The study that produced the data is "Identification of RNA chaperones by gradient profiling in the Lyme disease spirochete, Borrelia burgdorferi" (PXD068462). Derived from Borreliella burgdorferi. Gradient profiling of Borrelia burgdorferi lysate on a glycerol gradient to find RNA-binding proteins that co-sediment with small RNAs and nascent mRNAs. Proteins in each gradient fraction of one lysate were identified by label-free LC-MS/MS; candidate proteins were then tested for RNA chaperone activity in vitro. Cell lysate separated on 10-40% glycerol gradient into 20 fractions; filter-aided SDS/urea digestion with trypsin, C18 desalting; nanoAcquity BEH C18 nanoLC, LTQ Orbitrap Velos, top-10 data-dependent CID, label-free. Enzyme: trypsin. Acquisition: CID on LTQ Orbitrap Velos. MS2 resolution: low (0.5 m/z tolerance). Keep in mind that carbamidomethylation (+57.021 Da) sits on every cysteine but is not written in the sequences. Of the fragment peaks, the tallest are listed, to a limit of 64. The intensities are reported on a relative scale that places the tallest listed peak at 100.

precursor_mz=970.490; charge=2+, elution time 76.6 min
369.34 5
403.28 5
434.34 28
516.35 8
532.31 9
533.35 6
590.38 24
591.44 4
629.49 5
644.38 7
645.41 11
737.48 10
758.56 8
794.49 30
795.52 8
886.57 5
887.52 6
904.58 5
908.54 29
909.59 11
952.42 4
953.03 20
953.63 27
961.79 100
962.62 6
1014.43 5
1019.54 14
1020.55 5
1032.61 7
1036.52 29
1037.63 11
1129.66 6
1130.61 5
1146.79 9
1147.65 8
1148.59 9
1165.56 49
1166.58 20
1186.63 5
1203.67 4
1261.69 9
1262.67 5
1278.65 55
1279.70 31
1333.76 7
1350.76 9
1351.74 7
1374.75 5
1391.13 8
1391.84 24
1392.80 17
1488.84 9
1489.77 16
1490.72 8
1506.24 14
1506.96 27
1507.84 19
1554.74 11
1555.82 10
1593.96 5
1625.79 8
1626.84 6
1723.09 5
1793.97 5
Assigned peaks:
| m/z | ion |
|---|---|
| 961.79 | precursor-H2O(2+) |
| 1278.65 | y12 |
| 1165.56 | y11 |
| 1279.70 | y12 M+1 |
| 794.49 | y8 |
| 1036.52 | y10 |
| 908.54 | y9 |
| 434.34 | y4 |
| 1506.96 | b14 |
| 1391.84 | y13 |
| 590.38 | y6 |
| 1166.58 | y11 M+1 |
| 1507.84 | b14 M+1 |
| 1392.80 | y13 M+1 |
| 1489.77 | b14-NH3 |
| 1019.54 | y10-NH3 |
| 1554.74 | y14 |
| 1037.63 | y10 M+1 |
| 645.41 | b6-NH3 |
| 909.59 | y9 M+1 |
| 737.48 | y7 |
| 1555.82 | y14 M+1 |
| 1261.69 | y12-NH3 |
| 1488.84 | b14-H2O |
| 1350.76 | b12 |
| 1148.59 | y11-NH3 |
| 532.31 | b5-NH3 |
| 1146.79 | b10 |
| 758.56 | b7-NH3 |
| 795.52 | y8 M+1 |
| 1625.79 | y15 |
| 516.35 | y5-NH3 |
| 1490.72 | b14-NH3 M+1 |
| 644.38 | b6-H2O |
| 1032.61 | b9 |
| 1351.74 | b12 M+1 |
| 1333.76 | b12-NH3 |
| 1129.66 | b10-NH3 |
| 533.35 | y5 |
| 1626.84 | y15 M+1 |
| 887.52 | b8-NH3 |
| 1374.75 | y13-NH3 |
| 1593.96 | b15 |
| 904.58 | b8 |
| 1186.63 | b11-NH3 |
| 1723.09 | b16 |
| 1262.67 | y12-NH3 M+1 |
| 1020.55 | y10-NH3 M+1 |
| 369.34 | b4-NH3 |
| 886.57 | b8-H2O |
| 1130.61 | b10-NH3 M+1 |
| 1203.67 | b11 |
| 591.44 | y6 M+1 |
Leading candidate: QSVAYILEQNGFGVSEAK
Confidence in the match: 0.99
Explained intensity: 88% | Bond coverage: 14 of 17 | Protein's organism: Borreliella burgdorferi | Observed mass: 1938.965 Da